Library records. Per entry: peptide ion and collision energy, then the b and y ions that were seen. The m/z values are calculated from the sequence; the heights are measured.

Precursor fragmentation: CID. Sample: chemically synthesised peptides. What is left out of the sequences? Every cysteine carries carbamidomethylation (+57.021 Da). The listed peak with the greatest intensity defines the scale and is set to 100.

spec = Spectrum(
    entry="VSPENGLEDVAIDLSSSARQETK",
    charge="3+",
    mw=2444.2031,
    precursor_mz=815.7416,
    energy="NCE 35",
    masses=[1130.059, 1017.011, 959.989, 874.937, 1081.532, 931.479, 703.368, 752.902, 1173.575, 732.400, 527.246, 1099.532, 667.849, 697.352, 584.267, 970.982, 1106.580, 413.203, 553.794, 1150.056, 505.262, 993.496, 906.464, 377.203, 661.363, 1504.797, 1224.611, 248.160, 941.421, 1040.490, 497.252, 810.415, 410.220, 819.432, 1221.607, 1405.728, 284.160, 253.134, 331.185, 366.704, 1339.638],
    heights=[100.0, 29.9, 28.0, 22.2, 14.8, 10.6, 6.0, 5.7, 4.9, 3.4, 3.0, 2.9, 2.6, 2.2, 2.0, 1.9, 1.4, 1.4, 1.2, 1.1, 1.1, 0.9, 0.9, 0.8, 0.8, 0.7, 0.7, 0.6, 0.6, 0.6, 0.6, 0.4, 0.4, 0.3, 0.3, 0.3, 0.2, 0.2, 0.2, 0.1, 0.1],
    label=["y21^2+", "y19^2+", "y18^2+", "y16^2+", "y20^2+", "y17^2+", "y13^2+", "y14^2+", "y22^2+", "y6", "b5", "b21^2+", "y12^2+", "b7", "b6", "b19^2+", "y10", "b4", "y10^2+", "b22^2+", "y4", "y9", "y8", "y3", "y5", "y14", "b12", "y2", "b9", "b10", "y9^2+", "y15^2+", "y7^2+", "y7", "y11", "y13", "b3", "y4^2+", "y5^2+", "y6^2+", "b13"]
)

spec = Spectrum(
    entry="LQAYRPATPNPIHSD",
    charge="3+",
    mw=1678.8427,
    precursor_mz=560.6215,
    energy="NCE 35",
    masses=[719.857, 242.150, 684.339, 390.188, 313.187, 901.489, 451.248, 783.887, 779.368, 358.136, 568.273, 471.220, 730.394, 524.757, 602.807, 773.910, 682.315, 400.724, 499.775, 632.352, 221.077, 605.322, 476.230, 476.250, 800.441, 880.416, 729.404, 316.679, 284.640, 1048.506, 365.206, 951.453, 1112.585, 236.114, 1322.722, 1204.607, 1209.637],
    heights=[100.0, 20.2, 13.8, 12.3, 11.3, 7.4, 7.1, 6.7, 5.9, 4.6, 4.3, 4.3, 4.2, 4.2, 2.4, 2.3, 2.2, 2.1, 1.9, 1.7, 1.6, 1.5, 1.5, 1.5, 1.4, 1.1, 1.1, 0.7, 0.6, 0.4, 0.4, 0.2, 0.2, 0.2, 0.1, 0.1, 0.1],
    label=["y13^2+", "b2", "y12^2+", "y7^2+", "b3", "b8", "b8^2+", "y14^2+", "y7", "y3", "y5", "y4", "b13^2+", "y10^2+", "y11^2+", "b14^2+", "y6", "b7^2+", "b9^2+", "b5", "y2", "b11^2+", "y9^2+", "b4", "b7", "y8", "b6", "b5^2+", "y5^2+", "y10", "b6^2+", "y9", "b10", "y4^2+", "b12", "y11", "b11"]
)

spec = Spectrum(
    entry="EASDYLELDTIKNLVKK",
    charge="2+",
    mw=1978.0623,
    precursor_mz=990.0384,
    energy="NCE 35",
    masses=[788.969, 943.630, 1171.741, 1300.783, 1058.657, 925.517, 729.498, 916.986, 1704.869, 1413.868, 601.403, 889.999, 842.582, 808.336, 921.420, 1036.447, 1605.801, 707.437, 846.483, 1250.579, 679.293, 1137.495, 803.404, 852.938, 1492.717, 650.895, 566.209, 1576.931, 487.360, 374.276, 1832.964, 746.862, 586.374, 403.146, 1378.674, 1691.958, 689.840, 472.319, 1778.990, 275.208, 288.119],
    heights=[100.0, 79.8, 76.1, 74.5, 66.6, 57.2, 38.2, 37.2, 34.3, 32.4, 24.4, 20.6, 18.1, 16.1, 15.3, 14.0, 13.5, 11.9, 11.7, 11.4, 10.5, 9.2, 8.8, 8.7, 7.3, 7.3, 7.0, 6.3, 6.0, 5.6, 5.3, 5.1, 3.7, 2.4, 2.4, 2.0, 2.0, 1.5, 0.7, 0.5, 0.1],
    label=["y13^2+", "y8", "y10", "y11", "y9", "y16^2+", "y6", "b16^2+", "b15", "y12", "y5", "y15^2+", "y7", "b7", "b8", "b9", "b14", "y12^2+", "y14^2+", "b11", "b6", "b10", "b14^2+", "b15^2+", "b13", "y11^2+", "b5", "y13", "y4", "y3", "b16", "b13^2+", "y10^2+", "b4", "b12", "y14", "b12^2+", "y8^2+", "y15", "y2", "b3"]
)

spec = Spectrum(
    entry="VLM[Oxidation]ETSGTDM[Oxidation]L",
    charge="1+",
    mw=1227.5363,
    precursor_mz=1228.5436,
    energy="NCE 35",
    masses=[639.265, 1097.449, 950.414, 1016.391, 740.313, 835.387, 677.317, 869.356, 734.339, 590.285, 552.233, 1129.475, 360.195, 489.238, 394.164, 495.212],
    heights=[100.0, 97.6, 96.7, 77.8, 65.5, 49.7, 39.2, 31.4, 24.7, 23.7, 10.6, 7.5, 4.9, 4.1, 2.9, 2.6],
    label=["y6", "b10", "b9", "y9", "y7", "b8", "b6", "y8", "b7", "b5", "y5", "y10", "b3", "b4", "y3", "y4"]
)

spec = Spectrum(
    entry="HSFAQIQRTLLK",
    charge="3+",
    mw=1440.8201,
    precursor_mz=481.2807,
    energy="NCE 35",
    masses=[648.365, 609.372, 652.888, 591.823, 535.281, 225.098, 571.262, 147.113, 630.430, 260.197, 443.204, 436.290, 758.488, 500.319, 474.329, 372.167, 684.346, 373.281, 871.572, 187.144, 379.748, 812.405, 286.135, 484.757, 999.631, 1182.638, 968.506, 222.106, 1069.554],
    heights=[100.0, 85.4, 85.2, 51.2, 43.2, 15.8, 13.4, 12.7, 9.9, 9.6, 9.2, 8.6, 7.9, 6.5, 5.7, 5.5, 5.3, 4.8, 3.8, 3.7, 2.6, 2.0, 2.0, 1.0, 0.8, 0.5, 0.5, 0.3, 0.1],
    label=["b11^2+", "y10^2+", "y11^2+", "b10^2+", "b9^2+", "b2", "b5", "y1", "y5", "y2", "b4", "y7^2+", "y6", "y8^2+", "y4", "b3", "b6", "y3", "y7", "y3^2+", "y6^2+", "b7", "b5^2+", "b8^2+", "y8", "b10", "b8", "b4^2+", "b9"]
)

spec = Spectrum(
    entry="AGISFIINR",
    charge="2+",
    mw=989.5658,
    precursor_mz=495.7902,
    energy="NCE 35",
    masses=[749.430, 515.330, 402.246, 662.398, 589.334, 431.761, 289.162, 476.250, 329.182, 702.419, 242.150, 175.119, 460.272, 816.461, 375.219, 862.515, 331.703, 258.169, 919.536],
    heights=[100.0, 81.5, 79.6, 60.3, 39.8, 37.0, 35.3, 32.2, 23.8, 19.9, 18.1, 5.1, 4.9, 4.5, 3.2, 2.2, 1.7, 1.2, 1.1],
    label=["y6", "y4", "y3", "y5", "b6", "y7^2+", "y2", "b5", "b4", "b7", "b3", "y1", "y8^2+", "b8", "y6^2+", "y7", "y5^2+", "y4^2+", "y8"]
)

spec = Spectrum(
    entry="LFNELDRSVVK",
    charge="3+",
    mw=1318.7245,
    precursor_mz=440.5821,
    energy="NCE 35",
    masses=[530.293, 603.828, 261.160, 408.751, 588.383, 375.203, 147.113, 432.282, 504.245, 246.181, 537.783, 1074.558, 816.494, 587.317, 488.248, 617.329, 732.356, 703.410, 345.250, 216.644, 444.732, 945.536, 975.489, 888.457, 173.128],
    heights=[100.0, 96.3, 27.1, 5.0, 3.3, 2.0, 1.8, 1.7, 1.5, 1.4, 1.0, 0.9, 0.8, 0.8, 0.6, 0.6, 0.5, 0.5, 0.3, 0.3, 0.2, 0.2, 0.1, 0.1, 0.1],
    label=["y9^2+", "y10^2+", "b2", "y7^2+", "y5", "b3", "y1", "y4", "b4", "y2", "b9^2+", "b9", "y7", "b10^2+", "b8^2+", "b5", "b6", "y6", "y3", "y4^2+", "b7^2+", "y8", "b8", "b7", "y3^2+"]
)

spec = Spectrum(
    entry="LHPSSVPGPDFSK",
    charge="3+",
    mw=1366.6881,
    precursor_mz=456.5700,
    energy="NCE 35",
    masses=[374.187, 621.336, 747.367, 311.171, 297.150, 522.267, 388.208, 359.698, 593.293, 650.314, 559.280, 251.150, 381.213, 423.721, 775.410, 567.783, 435.235, 234.145, 261.637, 611.299, 494.248, 147.113, 496.240, 436.735, 467.237, 718.388],
    heights=[100.0, 33.7, 13.3, 9.0, 8.3, 2.6, 2.6, 2.4, 2.3, 2.1, 1.1, 0.5, 0.3, 0.3, 0.3, 0.2, 0.1, 0.1, 0.1, 0.1, 0.1, 0.1, 0.1, 0.1, 0.1, 0.1],
    label=["y7^2+", "b6", "y7", "b6^2+", "y5^2+", "b5", "b8^2+", "b7^2+", "y5", "y6", "y11^2+", "b2", "y3", "y8^2+", "b8", "b11^2+", "b4", "y2", "b5^2+", "b12^2+", "b10^2+", "y1", "y4", "b9^2+", "y9^2+", "b7"]
)

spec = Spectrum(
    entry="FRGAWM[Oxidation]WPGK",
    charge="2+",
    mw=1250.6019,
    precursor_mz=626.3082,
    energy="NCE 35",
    masses=[951.429, 618.315, 301.187, 765.350, 487.266, 948.440, 1105.504, 304.177, 553.255, 524.745, 432.235, 552.774, 204.134, 820.381, 476.218, 634.302, 383.179, 1104.541, 361.198, 891.418, 446.213, 1048.482, 309.661],
    heights=[100.0, 86.2, 70.4, 29.5, 18.4, 16.9, 13.4, 7.8, 6.9, 6.7, 6.0, 5.7, 5.5, 5.1, 4.1, 2.5, 2.0, 1.7, 1.3, 1.0, 0.7, 0.3, 0.3],
    label=["b7", "b5", "y3", "b6", "y4", "y8", "b9", "b2", "b9^2+", "b8^2+", "b4", "y9^2+", "y2", "y6", "b7^2+", "y5", "b6^2+", "y9", "b3", "y7", "y7^2+", "b8", "b5^2+"]
)

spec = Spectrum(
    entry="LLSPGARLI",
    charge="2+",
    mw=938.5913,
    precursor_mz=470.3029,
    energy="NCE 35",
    masses=[357.219, 713.430, 626.398, 348.214, 314.207, 227.175, 529.346, 404.756, 695.420, 413.761, 808.504, 401.287, 826.515, 245.186, 539.319, 472.324, 411.260, 265.176, 132.102, 236.666],
    heights=[100.0, 96.1, 84.2, 81.7, 76.3, 41.8, 9.1, 7.5, 2.3, 2.1, 1.9, 1.6, 1.1, 1.1, 0.9, 0.8, 0.6, 0.1, 0.1, 0.1],
    label=["y7^2+", "y7", "y6", "b7^2+", "b3", "b2", "y5", "b8^2+", "b7", "y8^2+", "b8", "y3", "y8", "y2", "b6", "y4", "b4", "y5^2+", "y1", "y4^2+"]
)

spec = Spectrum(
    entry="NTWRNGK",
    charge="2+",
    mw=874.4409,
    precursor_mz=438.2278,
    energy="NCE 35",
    masses=[660.358, 381.206, 474.278, 216.098, 729.343, 330.682, 365.175, 672.321, 558.278, 147.113, 402.177, 318.177, 761.405, 204.134, 336.664],
    heights=[100.0, 57.2, 25.2, 23.1, 20.7, 19.0, 13.1, 11.0, 11.0, 10.4, 9.1, 8.9, 5.9, 4.8, 1.4],
    label=["y5", "y6^2+", "y4", "b2", "b6", "y5^2+", "b6^2+", "b5", "b4", "y1", "b3", "y3", "y6", "y2", "b5^2+"]
)

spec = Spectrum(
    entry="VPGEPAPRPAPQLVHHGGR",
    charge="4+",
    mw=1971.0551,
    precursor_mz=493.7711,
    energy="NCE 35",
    masses=[592.652, 383.193, 563.280, 655.864, 795.442, 426.221, 573.645, 474.601, 282.143, 705.399, 197.128, 516.288, 480.245, 599.322, 599.988, 662.348, 213.614, 289.162, 584.820, 773.928, 452.249, 711.397, 775.432, 580.981, 402.722, 500.775, 648.335, 859.964, 551.282, 175.119, 388.220, 535.293, 334.186, 254.150, 390.216, 357.865, 888.474, 221.454, 1310.722, 259.149, 746.916, 232.140, 301.835, 804.436, 842.458, 903.491, 142.745, 1324.734, 870.968],
    heights=[100.0, 13.2, 10.6, 10.6, 9.8, 7.4, 6.7, 5.9, 5.3, 4.7, 4.4, 3.9, 3.9, 3.8, 3.8, 3.6, 3.2, 3.1, 2.6, 2.5, 2.3, 2.2, 1.6, 1.3, 1.3, 1.0, 0.9, 0.9, 0.8, 0.8, 0.8, 0.8, 0.7, 0.7, 0.6, 0.5, 0.4, 0.4, 0.4, 0.4, 0.3, 0.3, 0.2, 0.2, 0.1, 0.1, 0.1, 0.1, 0.1],
    label=["y17^3+", "b4", "y5", "b13^2+", "y15^2+", "y4", "y16^3+", "y13^3+", "y5^2+", "b14^2+", "b2", "b15^3+", "b5", "b12^2+", "b18^3+", "y6", "y4^2+", "y3", "y11^2+", "b15^2+", "y8^2+", "y13^2+", "y7", "b17^3+", "b8^2+", "y9^2+", "b7", "y16^2+", "b6", "y1", "y7^2+", "b11^2+", "y9^3+", "b3", "y11^3+", "y10^3+", "y17^2+", "y6^3+", "b13", "y7^3+", "y14^2+", "y2", "y8^3+", "b8", "b16^2+", "y8", "y4^3+", "y12", "b17^2+"]
)